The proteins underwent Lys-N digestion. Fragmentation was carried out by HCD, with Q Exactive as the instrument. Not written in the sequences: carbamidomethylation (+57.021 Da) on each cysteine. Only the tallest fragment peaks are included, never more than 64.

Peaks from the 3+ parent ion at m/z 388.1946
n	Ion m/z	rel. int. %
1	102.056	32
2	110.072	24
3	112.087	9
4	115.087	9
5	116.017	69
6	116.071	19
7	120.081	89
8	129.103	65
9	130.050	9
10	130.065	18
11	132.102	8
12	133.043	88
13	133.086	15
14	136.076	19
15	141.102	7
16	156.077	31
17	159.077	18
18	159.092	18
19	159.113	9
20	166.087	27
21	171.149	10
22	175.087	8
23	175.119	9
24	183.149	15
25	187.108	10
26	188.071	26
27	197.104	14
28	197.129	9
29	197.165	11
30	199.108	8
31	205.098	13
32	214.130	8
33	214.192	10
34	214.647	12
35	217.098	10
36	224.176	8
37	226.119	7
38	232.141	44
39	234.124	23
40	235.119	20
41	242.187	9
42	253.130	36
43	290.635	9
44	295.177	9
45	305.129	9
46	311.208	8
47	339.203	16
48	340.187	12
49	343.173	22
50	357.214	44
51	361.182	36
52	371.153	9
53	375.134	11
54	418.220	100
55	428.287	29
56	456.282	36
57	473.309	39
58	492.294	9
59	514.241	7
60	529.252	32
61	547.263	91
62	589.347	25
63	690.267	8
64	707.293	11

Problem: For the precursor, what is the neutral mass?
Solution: 1161.562 Da, obtained as 3 × (m/z − 1.00728).

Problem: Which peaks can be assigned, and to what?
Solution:
- 205.10: y1 +W
- 418.22: y3 +GR
- 547.26: y4 +E
- 707.29: y5 +C
- 242.19: b2 +KL
- 357.21: b3 +D
- 456.28: b4 +V
- 529.25: y4-H2O
- 690.27: y5-NH3
- 224.18: b2-H2O
- 339.20: b3-H2O
- 340.19: b3-NH3
- 214.19: a2
- 428.29: a4
- 343.17: int. EGR
- 375.13: int. DVC
- 102.06: imm(E)
- 112.09: imm(R-NH3)
- 133.04: imm(C(cam))
- 159.09: imm(W)

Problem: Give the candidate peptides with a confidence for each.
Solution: KLDVCEGRW
Probability: 0.99
Close rivals: none close

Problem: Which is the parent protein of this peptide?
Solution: non-specific serine/threonine protein kinase (BOX15_Mlig034205g2, A0A267F857), residues 3402 to 3410 (other genes whose proteins hold it: 1).